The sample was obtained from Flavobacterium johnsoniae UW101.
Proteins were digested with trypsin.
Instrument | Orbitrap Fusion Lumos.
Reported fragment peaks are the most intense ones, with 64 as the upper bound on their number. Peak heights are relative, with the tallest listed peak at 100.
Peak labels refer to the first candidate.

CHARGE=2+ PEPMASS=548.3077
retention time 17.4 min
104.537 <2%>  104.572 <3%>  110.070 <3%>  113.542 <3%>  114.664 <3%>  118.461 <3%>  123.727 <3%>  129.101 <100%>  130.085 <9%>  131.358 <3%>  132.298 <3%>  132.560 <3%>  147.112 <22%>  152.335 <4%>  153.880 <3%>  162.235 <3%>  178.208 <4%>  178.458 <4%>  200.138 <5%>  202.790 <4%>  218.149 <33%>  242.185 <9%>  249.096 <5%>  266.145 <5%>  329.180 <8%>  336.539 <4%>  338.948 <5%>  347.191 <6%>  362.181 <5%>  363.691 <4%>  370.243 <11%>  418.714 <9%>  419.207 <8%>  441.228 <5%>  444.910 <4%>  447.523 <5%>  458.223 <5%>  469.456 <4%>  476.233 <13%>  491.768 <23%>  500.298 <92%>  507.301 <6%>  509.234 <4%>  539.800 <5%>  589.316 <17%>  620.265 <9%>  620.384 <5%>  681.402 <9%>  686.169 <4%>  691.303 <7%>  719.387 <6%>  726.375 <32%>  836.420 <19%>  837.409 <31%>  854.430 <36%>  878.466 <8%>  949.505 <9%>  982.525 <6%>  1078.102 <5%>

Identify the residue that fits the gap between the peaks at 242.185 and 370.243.
The spacing comes out at 128.058. That corresponds to glutamine (Q), residue mass 128.059.

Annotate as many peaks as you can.
110.070 = imm(H) | 129.101 = y1-H2O+ | 130.085 = y1-NH3+ | 147.112 = y1+ | 200.138 = y2-H2O+ | 218.149 = y2+ | 242.185 = b2+ | 329.180 = y3-H2O+ | 347.191 = y3+ | 363.691 = y6++ | 370.243 = b3+ | 418.714 = y7-H2O++ | 419.207 = y7-NH3++ | 458.223 = y4-H2O+ | 476.233 = y4+ | 491.768 = y8++ | 507.301 = b4+ | 509.234 = int HIEE | 539.800 = prec-NH3++ | 589.316 = y5+ | 620.384 = b5+ | 726.375 = y6+ | 836.420 = y7-H2O+ | 837.409 = y7-NH3+ | 854.430 = y7+ | 878.466 = b7+ | 949.505 = b8+ | 982.525 = y8+

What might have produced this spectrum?
IKQHIEEAK
Certainty: 0.99
Close rivals: nothing close

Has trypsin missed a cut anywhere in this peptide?
1; cleavage was missed after K2.

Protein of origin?
Phenylalanine--tRNA ligase alpha subunit (pheS, A5FLW1), residues 5 to 13.

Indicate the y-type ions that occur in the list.
y1, y2, y3, y4, y5, y6, y7 and y8.

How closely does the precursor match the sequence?
Calculated m/z 548.3115 implies an error of -6.9 ppm.